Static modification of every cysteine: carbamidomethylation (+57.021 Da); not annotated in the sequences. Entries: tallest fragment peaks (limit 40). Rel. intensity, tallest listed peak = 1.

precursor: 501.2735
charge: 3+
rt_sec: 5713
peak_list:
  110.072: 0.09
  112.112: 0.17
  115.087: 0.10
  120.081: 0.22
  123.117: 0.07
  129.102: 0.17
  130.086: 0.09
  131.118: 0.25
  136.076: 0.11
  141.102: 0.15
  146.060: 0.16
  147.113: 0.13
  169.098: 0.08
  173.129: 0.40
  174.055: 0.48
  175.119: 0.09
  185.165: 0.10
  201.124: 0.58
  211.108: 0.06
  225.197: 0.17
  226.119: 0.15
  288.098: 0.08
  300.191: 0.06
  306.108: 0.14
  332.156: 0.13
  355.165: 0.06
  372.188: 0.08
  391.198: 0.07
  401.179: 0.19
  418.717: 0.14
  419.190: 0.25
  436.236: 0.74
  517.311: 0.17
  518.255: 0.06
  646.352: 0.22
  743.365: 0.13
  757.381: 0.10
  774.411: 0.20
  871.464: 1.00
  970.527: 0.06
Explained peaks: [(147.113, "y1"), (517.311, "y4"), (646.352, "y5"), (774.411, "y6"), (871.464, "y7"), (436.236, "y7++"), (970.527, "y8"), (332.156, "b2"), (419.190, "b3"), (129.102, "y1-H2O"), (130.086, "y1-NH3"), (757.381, "y6-NH3"), (401.179, "b3-H2O"), (391.198, "a3"), (173.129, "internal SL-CO"), (201.124, "internal SL"), (226.119, "internal PQ"), (288.098, "internal W[Dioxidation]S-H2O"), (300.191, "internal SLV"), (306.108, "internal W[Dioxidation]S"), (355.165, "internal PQE")]
Rank 1: LW[Dioxidation]SLVPQEVRDK 0.90
Formula: C67H108N18O21
Mass error: +3.3 ppm
Explained intensity: 65%
Backbone bonds with an ion: 8 of 11
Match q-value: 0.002
Protein: Large ribosomal subunit protein uL15 (rpl-27a, Q9BKU5)
Position in protein: 78-89
Species: Caenorhabditis elegans
Precursor neutral mass: 1500.799 Da

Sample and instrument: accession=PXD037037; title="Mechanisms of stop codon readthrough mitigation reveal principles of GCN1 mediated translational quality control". Species listed for the study: Caenorhabditis elegans and Homo sapiens. The digest was prepared with trypsin. Setup: Q Exactive HF, HCD.